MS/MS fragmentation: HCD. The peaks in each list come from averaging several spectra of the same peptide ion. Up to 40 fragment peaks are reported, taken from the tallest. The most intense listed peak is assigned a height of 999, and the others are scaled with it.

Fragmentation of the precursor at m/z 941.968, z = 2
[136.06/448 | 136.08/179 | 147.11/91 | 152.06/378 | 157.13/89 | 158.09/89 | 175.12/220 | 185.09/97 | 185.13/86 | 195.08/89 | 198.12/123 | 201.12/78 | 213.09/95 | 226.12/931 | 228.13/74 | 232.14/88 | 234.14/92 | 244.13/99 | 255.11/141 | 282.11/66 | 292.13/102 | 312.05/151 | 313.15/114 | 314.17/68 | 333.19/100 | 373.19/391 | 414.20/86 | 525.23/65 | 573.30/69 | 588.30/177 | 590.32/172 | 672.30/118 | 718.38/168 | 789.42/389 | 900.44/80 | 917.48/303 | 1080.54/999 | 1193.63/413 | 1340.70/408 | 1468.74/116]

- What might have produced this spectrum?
  ETSPQFIYQAQSGLTGR, 99%

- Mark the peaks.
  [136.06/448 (n/a) | 136.08/179 (Imm-Y) | 147.11/91 (n/a) | 152.06/378 (n/a) | 157.13/89 (n/a) | 158.09/89 (y1-NH3+) | 175.12/220 (y1+) | 185.09/97 (int(SP)) | 185.13/86 (n/a) | 195.08/89 (n/a) | 198.12/123 (int(PQ-CO)) | 201.12/78 (n/a) | 213.09/95 (b2-H2O+) | 226.12/931 (int(PQ)) | 228.13/74 (n/a) | 232.14/88 (y2+) | 234.14/92 (n/a) | 244.13/99 (n/a) | 255.11/141 (n/a) | 282.11/66 (n/a) | 292.13/102 (int(YQ)) | 312.05/151 (n/a) | 313.15/114 (int(SPQ)) | 314.17/68 (n/a) | 333.19/100 (y3+) | 373.19/391 (int(PQF)) | 414.20/86 (int(TSPQ)) | 525.23/65 (b5-H2O+) | 573.30/69 (y6-NH3+) | 588.30/177 (n/a) | 590.32/172 (y6+) | 672.30/118 (b6-H2O+) | 718.38/168 (y7+) | 789.42/389 (y8+) | 900.44/80 (y9-NH3+) | 917.48/303 (y9+) | 1080.54/999 (y10+) | 1193.63/413 (y11+) | 1340.70/408 (y12+) | 1468.74/116 (y13+)]

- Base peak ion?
  m/z 1080.54 represents y10+, namely the last 10 residues (YQAQSGLTGR), charge 1+.